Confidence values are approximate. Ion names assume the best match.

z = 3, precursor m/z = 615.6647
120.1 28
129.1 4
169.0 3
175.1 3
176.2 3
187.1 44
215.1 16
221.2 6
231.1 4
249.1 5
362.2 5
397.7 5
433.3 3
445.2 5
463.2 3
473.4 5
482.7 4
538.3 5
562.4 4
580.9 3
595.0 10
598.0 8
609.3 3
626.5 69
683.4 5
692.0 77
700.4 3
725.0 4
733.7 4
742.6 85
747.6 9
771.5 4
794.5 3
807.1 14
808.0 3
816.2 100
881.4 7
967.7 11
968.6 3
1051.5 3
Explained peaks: 175.1 = y(1) | 473.4 = y(4) | 700.4 = y(6) | 771.5 = y(7) | 967.7 = y(9) | 562.4 = y(10)++ | 598.0 = y(11)++ | 626.5 = y(12)++ | 692.0 = y(13)++ | 742.6 = y(14)++ | 816.2 = y(15)++ | 215.1 = b(2) | 362.2 = b(3) | 463.2 = b(4) | 807.1 = y(15)-H2O++ | 187.1 = a(2) | 120.1 = F immonium | 968.6 = y(9) M+1
ID: DVFTMGARPVANLNALR
Assignment confidence: 99%
Alternatives: none close
PTMs: none; Calculated mass: 1843.9727 Da; Mass error: -0.2 ppm; Share of listed intensity explained: 82%; Precursor neutral mass: 1843.972 Da; Order not fixed by the main ion series: D1-V2, P9-V10, N12-L13, N14-L16

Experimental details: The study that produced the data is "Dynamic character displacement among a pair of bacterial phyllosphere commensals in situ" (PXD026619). The study covers Rhizobium sp. Leaf68 and Sphingomonas sp. Leaf257. The sample was digested using trypsin. Mass spectrometer: Orbitrap Fusion. Fragmentation method: HCD. Expect fragment mass errors of up to 0.5 m/z.